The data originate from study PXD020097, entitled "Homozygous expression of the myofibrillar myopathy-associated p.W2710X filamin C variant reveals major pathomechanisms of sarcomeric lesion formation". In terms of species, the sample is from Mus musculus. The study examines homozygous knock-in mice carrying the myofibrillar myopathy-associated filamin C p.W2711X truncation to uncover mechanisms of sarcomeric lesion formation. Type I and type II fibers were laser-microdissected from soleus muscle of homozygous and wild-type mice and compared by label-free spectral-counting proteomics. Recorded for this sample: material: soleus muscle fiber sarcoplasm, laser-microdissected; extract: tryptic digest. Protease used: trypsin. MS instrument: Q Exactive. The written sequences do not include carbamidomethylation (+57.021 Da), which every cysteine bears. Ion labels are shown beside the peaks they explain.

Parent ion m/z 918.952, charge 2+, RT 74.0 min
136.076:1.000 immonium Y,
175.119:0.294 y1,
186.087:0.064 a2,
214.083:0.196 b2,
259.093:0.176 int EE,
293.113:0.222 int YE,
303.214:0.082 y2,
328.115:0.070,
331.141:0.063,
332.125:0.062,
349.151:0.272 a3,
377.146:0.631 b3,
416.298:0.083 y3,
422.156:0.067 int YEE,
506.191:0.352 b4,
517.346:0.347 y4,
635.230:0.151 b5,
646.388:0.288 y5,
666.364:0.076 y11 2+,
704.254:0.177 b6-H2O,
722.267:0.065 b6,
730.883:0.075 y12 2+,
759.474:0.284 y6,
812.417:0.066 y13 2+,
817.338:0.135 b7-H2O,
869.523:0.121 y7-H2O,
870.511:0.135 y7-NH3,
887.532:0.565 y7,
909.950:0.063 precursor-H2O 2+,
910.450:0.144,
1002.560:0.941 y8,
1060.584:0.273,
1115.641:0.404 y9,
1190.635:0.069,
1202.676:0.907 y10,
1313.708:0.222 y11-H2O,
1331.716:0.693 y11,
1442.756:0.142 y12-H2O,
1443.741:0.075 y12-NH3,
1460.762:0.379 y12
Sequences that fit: {"[Formyl]-NAYEESLDQLETLKR": "fairly high"}
Mods: formylation on the N-terminus; Formula: C78H125N21O30; Intensity explained: 93%; Bond coverage: 13 of 14; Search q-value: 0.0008; Precursor neutral mass: 1835.889 Da; Residues whose order the peaks leave open: N1-A2